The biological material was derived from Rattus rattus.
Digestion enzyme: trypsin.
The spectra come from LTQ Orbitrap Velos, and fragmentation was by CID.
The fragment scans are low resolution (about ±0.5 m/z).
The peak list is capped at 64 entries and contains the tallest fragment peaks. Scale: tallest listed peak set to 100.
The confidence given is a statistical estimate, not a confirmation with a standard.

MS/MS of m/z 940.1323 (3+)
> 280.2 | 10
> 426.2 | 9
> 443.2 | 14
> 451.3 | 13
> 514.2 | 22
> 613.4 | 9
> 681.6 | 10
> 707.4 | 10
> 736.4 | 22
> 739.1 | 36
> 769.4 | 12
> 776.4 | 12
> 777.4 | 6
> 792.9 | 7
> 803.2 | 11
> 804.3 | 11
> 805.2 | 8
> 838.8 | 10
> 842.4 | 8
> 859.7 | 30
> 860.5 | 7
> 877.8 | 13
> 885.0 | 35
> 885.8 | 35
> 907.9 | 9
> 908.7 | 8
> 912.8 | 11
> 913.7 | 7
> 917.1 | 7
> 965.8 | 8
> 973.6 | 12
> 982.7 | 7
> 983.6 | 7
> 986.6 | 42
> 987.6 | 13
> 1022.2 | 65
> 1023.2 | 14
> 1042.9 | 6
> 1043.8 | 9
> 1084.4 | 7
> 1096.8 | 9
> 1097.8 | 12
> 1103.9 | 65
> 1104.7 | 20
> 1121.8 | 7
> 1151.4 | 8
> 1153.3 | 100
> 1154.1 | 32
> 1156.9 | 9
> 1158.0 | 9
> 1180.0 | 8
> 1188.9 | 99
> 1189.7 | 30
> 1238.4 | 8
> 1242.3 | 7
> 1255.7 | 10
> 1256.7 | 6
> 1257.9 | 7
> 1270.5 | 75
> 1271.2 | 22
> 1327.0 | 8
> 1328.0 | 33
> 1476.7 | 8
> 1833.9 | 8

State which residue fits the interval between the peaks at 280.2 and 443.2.
For a gap of 163.0, the match is tyrosine (Y), with residue mass 163.1.

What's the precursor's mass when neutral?
2817.375 Da = 3 × (m/z − 1.00728).

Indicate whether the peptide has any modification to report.
Yes, it is modified: an iTRAQ 8-plex tag on the N-terminus, oxidation on M1 and oxidation on M21.

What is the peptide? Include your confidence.
[iTRAQ8plex]-M[Oxidation]HLRDGFLADQLDPIYVAYNM[Oxidation]
Confidence in the match: almost certain, 99%

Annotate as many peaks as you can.
280.2: y2; 426.2: y3-NH3; 443.2: y3; 514.2: y4; 613.4: y5; 681.6: b9++; 736.4: b16+++; 739.1: b10++; 769.4: b17+++; 776.4: y6; 777.4: y6 isotope; 792.9: b18+++; 803.2: b11++; 859.7: b12++; 917.1: b13++; 965.8: b14++; 973.6: b5; 986.6: y8; 987.6: y8 isotope; 1022.2: b15++; 1103.9: b16++; 1153.3: b17++; 1188.9: b18++; 1270.5: b19++; 1476.7: b10

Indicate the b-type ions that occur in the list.
b5, b9, b10, b11, b12, b13, b14, b15, b16, b17, b18 and b19.